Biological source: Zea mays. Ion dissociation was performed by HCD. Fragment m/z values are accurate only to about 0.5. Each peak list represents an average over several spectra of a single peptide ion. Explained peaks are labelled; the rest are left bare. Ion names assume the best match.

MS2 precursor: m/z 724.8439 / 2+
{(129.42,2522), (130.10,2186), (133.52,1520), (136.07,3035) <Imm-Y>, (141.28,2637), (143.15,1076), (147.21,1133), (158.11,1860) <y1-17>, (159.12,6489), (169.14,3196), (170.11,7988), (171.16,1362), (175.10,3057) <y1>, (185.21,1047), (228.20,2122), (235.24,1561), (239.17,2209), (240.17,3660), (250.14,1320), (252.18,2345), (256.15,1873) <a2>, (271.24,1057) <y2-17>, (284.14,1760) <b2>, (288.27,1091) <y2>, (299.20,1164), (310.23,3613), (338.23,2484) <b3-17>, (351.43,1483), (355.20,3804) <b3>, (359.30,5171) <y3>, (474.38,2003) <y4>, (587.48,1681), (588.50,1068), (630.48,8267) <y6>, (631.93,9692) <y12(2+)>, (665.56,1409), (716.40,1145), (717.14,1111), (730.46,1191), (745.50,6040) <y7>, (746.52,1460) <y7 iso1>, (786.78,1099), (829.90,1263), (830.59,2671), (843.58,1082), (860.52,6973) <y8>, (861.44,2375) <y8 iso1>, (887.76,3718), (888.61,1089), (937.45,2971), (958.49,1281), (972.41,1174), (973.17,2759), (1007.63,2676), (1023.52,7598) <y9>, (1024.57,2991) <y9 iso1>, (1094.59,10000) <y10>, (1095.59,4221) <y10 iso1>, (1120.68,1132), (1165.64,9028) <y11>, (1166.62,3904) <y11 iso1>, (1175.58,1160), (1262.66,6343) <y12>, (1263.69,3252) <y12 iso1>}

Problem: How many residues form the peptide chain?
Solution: 13 residues long.

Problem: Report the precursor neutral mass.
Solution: 1447.673 Da, the result of (m/z minus 1.00728) times 2.

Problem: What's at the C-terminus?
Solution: R (arginine).

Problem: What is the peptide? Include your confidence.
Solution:
1. WPAAYDDGVDALR (99%)

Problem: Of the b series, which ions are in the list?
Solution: b2 and b3.